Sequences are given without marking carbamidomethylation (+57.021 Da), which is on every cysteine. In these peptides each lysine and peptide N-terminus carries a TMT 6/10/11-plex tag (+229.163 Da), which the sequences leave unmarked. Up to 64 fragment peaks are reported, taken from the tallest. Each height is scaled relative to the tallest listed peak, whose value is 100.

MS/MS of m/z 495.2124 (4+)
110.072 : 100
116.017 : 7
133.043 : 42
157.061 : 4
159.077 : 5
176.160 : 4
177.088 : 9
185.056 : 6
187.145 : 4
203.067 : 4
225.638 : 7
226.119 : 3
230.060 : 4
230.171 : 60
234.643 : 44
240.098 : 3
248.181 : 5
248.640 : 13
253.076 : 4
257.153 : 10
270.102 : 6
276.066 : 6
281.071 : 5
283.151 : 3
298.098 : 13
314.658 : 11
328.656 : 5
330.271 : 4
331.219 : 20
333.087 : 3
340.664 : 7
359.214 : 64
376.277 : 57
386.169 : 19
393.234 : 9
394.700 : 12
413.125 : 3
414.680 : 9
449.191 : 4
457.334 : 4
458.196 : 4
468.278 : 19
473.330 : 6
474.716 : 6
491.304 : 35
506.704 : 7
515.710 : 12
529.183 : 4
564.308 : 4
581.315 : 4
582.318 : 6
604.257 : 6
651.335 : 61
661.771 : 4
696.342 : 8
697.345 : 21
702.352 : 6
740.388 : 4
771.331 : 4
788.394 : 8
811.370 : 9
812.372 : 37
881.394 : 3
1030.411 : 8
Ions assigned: 376.28 -> y1 +K, 491.30 -> y2 +D, 651.34 -> y3 +C, 788.39 -> y4 +H, 394.70 -> y4 2+, 474.72 -> y5 2+ +C, 604.26 -> y8 2+ +GSD, 661.77 -> y9 2+ +N[+0.9840], 359.21 -> b1 +E, 248.64 -> b2 2+ +H, 328.66 -> b3 2+ +C, 771.33 -> b4 +N[+0.9840], 386.17 -> b4 2+, 414.68 -> b5 2+ +G, 458.20 -> b6 2+ +S, 1030.41 -> b7 +D, 515.71 -> b7 2+, 449.19 -> b6-H2O 2+, 506.70 -> b7-H2O 2+, 331.22 -> a1, 468.28 -> a2, 185.06 -> internal SD-H2O, 203.07 -> internal SD, 270.10 -> internal HC-CO, 276.07 -> internal CN[+0.9840], 298.10 -> internal HC, 333.09 -> internal CN[+0.9840]G, 413.13 -> internal HCN[+0.9840], 110.07 -> H immonium, 133.04 -> C(cam) immonium, 230.17 -> cleaved tag
Likeliest peptide: EHCN[+0.9840]GSDCHCDK (99%)
PTMs: deamidation on N4
Elemental formula: C71[13C]8H122N22[15N]2O29S3
Source protein: Laminin subunit beta-1 (Lamb1, P02469)
Residues: 1038-1049
Precursor neutral mass: 1976.820 Da

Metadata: The sample was taken from Mus musculus. Islet proteins digested, TMT labeled, sequential TiO2 enrichment of phosphopeptides and formerly sialylated N-linked glycopeptides; LC-MS/MS on Orbitrap Fusion Lumos and Q Exactive HF. Experimental condition: strain: C57BL/6J; material: pancreatic islets.